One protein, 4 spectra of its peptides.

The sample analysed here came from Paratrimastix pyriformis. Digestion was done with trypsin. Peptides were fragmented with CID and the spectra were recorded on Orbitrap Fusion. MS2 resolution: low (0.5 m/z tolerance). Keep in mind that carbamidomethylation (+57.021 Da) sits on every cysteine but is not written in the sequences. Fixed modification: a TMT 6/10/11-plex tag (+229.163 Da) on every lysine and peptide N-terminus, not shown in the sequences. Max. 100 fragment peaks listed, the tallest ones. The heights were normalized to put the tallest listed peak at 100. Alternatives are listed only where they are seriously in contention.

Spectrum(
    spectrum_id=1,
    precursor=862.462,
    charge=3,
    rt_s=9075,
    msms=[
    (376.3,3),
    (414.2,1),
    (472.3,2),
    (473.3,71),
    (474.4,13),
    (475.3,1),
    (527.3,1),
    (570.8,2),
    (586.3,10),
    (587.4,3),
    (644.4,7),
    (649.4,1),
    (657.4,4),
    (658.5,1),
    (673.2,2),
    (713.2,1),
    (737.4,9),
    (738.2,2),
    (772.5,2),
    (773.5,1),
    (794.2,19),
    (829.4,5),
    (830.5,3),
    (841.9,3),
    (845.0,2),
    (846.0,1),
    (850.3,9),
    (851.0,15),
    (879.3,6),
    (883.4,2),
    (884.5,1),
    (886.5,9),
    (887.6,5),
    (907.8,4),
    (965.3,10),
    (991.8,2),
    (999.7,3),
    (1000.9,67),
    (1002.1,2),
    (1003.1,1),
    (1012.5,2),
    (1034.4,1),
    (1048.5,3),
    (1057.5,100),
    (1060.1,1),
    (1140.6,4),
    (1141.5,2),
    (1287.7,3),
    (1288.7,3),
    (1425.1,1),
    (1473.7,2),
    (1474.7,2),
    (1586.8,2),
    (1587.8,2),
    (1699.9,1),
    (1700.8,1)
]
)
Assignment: YQQSFEQFGELLGGDALPK 99%
Fragment ions: y1 (376.3), y2 (473.3), y3 (586.3), y4 (657.4), y6 (829.4), y7 (886.5), y8 (999.7), b6 (1012.5), b7 (1140.6), b8 (1287.7), b8^2 (644.4), b10 (1473.7), b10^2 (737.4), b11 (1586.8), b11^2 (794.2), b12 (1699.9), b12^2 (850.3), b13^2 (879.3), b14^2 (907.8), b15^2 (965.3), b16^2 (1000.9), y2+i (474.4), y3+i (587.4), y4+i (658.5), y6+i (830.5), y7+i (887.6), b7+i (1141.5), b8+i (1288.7), b10+i (1474.7), b12+i (1700.8)

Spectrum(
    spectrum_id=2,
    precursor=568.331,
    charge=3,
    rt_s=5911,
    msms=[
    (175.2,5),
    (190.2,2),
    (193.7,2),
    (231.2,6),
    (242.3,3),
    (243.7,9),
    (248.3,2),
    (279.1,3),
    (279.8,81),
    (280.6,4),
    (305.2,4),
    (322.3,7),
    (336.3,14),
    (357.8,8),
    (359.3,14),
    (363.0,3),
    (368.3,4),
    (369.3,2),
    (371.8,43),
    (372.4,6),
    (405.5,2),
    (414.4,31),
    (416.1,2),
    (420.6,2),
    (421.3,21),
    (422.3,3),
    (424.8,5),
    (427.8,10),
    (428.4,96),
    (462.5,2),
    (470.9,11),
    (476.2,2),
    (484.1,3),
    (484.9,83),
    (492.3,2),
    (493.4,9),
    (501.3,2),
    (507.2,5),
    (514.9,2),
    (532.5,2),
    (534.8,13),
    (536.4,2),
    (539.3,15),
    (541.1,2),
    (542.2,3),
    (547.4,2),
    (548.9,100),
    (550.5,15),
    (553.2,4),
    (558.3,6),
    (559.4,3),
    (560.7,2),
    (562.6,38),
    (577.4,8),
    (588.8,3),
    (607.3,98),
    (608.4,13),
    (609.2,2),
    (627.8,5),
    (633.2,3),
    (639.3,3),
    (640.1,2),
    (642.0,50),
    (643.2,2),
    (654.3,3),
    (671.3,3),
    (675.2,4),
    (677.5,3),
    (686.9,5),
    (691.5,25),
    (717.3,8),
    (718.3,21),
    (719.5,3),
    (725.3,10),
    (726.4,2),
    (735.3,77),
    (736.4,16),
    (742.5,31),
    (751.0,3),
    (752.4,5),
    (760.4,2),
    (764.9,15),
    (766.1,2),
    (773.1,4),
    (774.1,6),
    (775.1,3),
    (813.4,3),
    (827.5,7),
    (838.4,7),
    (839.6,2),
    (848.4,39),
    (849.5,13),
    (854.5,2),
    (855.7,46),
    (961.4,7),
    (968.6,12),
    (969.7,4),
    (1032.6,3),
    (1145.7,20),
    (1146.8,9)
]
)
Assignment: RGDLAIIQGEVFR 99%
Fragment ions: y1 (175.2), y2 (322.3), y3 (421.3), y4 (550.5), y5 (607.3), y6 (735.3), y6^2 (368.3), y7 (848.4), y7^2 (424.8), y9 (1032.6), y10 (1145.7), b3 (558.3), b3^2 (279.8), b4 (671.3), b4^2 (336.3), b5 (742.5), b5^2 (371.8), b6 (855.7), b6^2 (428.4), b7 (968.6), b7^2 (484.9), b8^2 (548.9), b9^2 (577.4), b10^2 (642.0), b11^2 (691.5), b12^2 (764.9), y6-NH3 (718.3), y6-H2O^2 (359.3), b5-NH3 (725.3), precursor-H2O^3 (562.6), y3+i (422.3), y5+i (608.4), y6-NH3+i (719.5), b5-NH3+i (726.4), y6+i (736.4), y7+i (849.5), b7+i (969.7), y10+i (1146.8)

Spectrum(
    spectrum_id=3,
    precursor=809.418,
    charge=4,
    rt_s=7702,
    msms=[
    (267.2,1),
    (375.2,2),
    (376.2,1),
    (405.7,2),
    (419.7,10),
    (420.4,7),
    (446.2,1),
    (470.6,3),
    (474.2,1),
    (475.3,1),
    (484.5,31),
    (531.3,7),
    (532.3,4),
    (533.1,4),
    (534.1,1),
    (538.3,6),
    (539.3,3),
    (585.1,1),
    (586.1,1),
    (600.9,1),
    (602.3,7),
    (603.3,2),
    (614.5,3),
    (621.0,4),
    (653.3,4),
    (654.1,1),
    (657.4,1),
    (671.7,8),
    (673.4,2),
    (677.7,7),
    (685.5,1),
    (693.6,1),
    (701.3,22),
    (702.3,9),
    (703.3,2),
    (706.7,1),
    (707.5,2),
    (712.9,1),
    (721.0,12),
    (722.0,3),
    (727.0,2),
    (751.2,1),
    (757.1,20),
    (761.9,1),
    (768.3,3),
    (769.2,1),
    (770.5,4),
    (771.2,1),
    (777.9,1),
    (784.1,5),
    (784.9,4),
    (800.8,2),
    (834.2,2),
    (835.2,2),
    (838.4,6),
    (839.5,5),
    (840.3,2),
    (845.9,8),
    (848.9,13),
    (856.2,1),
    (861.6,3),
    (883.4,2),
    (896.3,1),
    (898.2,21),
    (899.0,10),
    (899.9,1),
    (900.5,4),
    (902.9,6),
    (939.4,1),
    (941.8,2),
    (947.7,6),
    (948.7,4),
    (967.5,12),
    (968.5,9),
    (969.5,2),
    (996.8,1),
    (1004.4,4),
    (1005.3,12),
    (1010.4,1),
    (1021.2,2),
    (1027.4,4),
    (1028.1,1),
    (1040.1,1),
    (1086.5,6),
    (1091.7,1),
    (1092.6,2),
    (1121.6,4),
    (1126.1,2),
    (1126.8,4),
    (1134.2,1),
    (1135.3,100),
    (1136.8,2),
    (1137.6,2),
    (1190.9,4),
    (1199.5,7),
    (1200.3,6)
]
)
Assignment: WDAVHEPYNVVENVLKDDDTVYR 99%
Fragment ions: y4 (538.3), y5 (653.3), y6 (768.3), y11^2 (784.1), y12^2 (848.9), y13^2 (898.2), y14^2 (947.7), y15^2 (1004.4), y17^3 (757.1), b2 (531.3), b3 (602.3), b4 (701.3), b5 (838.4), b5^2 (419.7), b6 (967.5), b6^2 (484.5), b9^2 (671.7), b10^2 (721.0), b11^2 (770.5), a4 (673.4), y4+i (539.3), b3+i (603.3), y5+i (654.1), b4+i (702.3), y6+i (769.2), b6+i (968.5)

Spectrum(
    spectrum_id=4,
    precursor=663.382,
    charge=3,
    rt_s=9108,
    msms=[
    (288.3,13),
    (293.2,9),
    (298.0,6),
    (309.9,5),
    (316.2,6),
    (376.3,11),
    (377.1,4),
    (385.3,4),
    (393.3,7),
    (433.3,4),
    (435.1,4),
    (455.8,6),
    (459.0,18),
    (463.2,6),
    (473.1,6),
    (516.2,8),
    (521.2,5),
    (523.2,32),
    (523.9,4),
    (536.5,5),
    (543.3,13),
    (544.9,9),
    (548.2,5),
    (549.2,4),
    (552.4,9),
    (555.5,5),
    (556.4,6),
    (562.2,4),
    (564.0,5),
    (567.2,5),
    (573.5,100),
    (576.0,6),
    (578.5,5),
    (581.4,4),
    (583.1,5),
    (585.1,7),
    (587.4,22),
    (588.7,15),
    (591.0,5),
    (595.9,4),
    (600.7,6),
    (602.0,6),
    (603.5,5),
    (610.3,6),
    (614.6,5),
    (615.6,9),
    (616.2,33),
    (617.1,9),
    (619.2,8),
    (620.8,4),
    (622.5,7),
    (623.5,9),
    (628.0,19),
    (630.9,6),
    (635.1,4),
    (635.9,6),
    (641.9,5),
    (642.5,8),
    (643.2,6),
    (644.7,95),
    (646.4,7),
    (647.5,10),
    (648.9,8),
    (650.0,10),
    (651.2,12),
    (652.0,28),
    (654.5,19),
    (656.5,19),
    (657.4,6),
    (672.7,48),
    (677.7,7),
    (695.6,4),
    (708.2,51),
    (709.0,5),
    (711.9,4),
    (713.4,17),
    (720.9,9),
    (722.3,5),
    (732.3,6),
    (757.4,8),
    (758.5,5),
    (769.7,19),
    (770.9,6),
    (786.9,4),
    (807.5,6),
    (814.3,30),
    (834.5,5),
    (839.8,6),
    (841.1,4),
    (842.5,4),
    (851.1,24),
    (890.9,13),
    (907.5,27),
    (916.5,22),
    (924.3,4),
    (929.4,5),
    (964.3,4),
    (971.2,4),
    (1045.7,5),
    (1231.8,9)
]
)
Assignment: TLVLLM(+15.99)EEGIAGDLLR 99%
Fragment ions: y2 (288.3), y4 (516.2), y5 (573.5), y6 (644.7), y7 (757.4), b3 (543.3), b4 (656.5), b5 (769.7), b6 (916.5), b6^2 (459.0), b7 (1045.7), b9 (1231.8), b9^2 (616.2), b10^2 (672.7), b11^2 (708.2), b14^2 (851.1), b15^2 (907.5), b4+i (657.4), b5+i (770.9)

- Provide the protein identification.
  non-specific serine/threonine protein kinase (PAPYR_7445, A0ABQ8UD33).

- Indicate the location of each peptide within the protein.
  RGDLAIIQGEVFR (365-377), TLVLLMEEGIAGDLLR (441-456), YQQSFEQFGELLGGDALPK (820-838), WDAVHEPYNVVENVLKDDDTVYR (1004-1026).

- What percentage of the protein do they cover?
  71 out of 1125 residues (6%).